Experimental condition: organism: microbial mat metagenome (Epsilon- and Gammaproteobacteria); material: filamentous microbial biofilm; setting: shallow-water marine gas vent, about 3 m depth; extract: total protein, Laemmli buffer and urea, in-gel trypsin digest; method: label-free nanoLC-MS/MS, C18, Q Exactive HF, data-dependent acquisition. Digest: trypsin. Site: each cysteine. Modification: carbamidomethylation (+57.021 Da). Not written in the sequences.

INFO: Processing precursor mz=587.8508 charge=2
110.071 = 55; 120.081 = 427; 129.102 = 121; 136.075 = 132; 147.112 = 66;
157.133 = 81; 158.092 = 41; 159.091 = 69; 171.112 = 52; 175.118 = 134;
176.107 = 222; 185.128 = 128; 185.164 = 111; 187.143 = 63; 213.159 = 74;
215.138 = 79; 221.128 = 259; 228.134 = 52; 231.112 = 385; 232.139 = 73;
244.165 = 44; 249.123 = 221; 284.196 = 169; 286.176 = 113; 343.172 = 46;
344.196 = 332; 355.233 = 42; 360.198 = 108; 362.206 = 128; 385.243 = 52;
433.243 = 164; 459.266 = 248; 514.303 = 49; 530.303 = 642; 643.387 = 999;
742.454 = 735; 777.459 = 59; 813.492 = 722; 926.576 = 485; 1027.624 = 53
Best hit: FTLAVLAVQGR, probability 99%
Chemical formula: C54H91N15O14; Share of listed intensity explained: 90%; Cleavages seen: 10 of 10; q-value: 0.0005; Order not shown by the fragments: none
Explained peaks: 175.12: y1 +R; 232.14: y2 +G; 360.20: y3 +Q; 459.27: y4 +V; 530.30: y5 +A; 643.39: y6 +L; 742.45: y7 +V; 813.49: y8 +A; 926.58: y9 +L; 1027.62: y10 +T; 249.12: b2 +FT; 362.21: b3 +L; 433.24: b4 +A; 158.09: y1-NH3; 343.17: y3-NH3; 231.11: b2-H2O; 344.20: b3-H2O; 514.30: b5-H2O; 221.13: a2; 157.13: internal LA-CO; 171.11: internal AV; 185.13: internal LA; 185.16: internal VL-CO; 187.14: internal TL-CO; 213.16: internal VL; 215.14: internal TL; 228.13: internal VQ; 284.20: internal LAV; 286.18: internal TLA; 355.23: internal AVLA; 385.24: internal TLAV; 120.08: imm(F)